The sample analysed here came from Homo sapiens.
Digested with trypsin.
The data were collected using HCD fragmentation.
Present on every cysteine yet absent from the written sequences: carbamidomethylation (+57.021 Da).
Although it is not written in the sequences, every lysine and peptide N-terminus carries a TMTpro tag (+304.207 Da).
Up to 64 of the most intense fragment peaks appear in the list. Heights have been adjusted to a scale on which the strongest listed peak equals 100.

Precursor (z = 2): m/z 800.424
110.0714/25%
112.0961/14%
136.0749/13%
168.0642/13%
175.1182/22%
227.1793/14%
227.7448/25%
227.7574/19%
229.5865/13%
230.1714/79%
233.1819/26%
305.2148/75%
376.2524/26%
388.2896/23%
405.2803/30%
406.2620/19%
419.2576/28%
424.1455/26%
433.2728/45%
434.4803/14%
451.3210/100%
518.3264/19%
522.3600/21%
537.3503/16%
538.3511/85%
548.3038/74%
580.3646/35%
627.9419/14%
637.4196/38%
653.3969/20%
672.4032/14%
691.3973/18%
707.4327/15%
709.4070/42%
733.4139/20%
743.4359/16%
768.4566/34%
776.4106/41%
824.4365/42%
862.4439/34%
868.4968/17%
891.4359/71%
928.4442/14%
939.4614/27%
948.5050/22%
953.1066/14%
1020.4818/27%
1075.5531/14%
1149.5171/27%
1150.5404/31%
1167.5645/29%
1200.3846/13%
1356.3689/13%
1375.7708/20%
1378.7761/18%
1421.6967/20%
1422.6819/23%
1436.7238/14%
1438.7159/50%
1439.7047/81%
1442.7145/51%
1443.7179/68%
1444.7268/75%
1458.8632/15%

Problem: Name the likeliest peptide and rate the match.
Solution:
  QDLDDEEK	high, 99%

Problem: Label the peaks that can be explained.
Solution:
- intact tag, 305.2148
- a1, 405.2803
- b1, 433.2728
- y1, 451.3210
- b2, 548.3038
- y2, 580.3646
- y3-H2O, 691.3973
- y3, 709.4070
- b4, 776.4106
- y4, 824.4365
- b5, 891.4359
- y5, 939.4614
- b6, 1020.4818
- b7, 1149.5171
- y7-NH3, 1150.5404
- y7, 1167.5645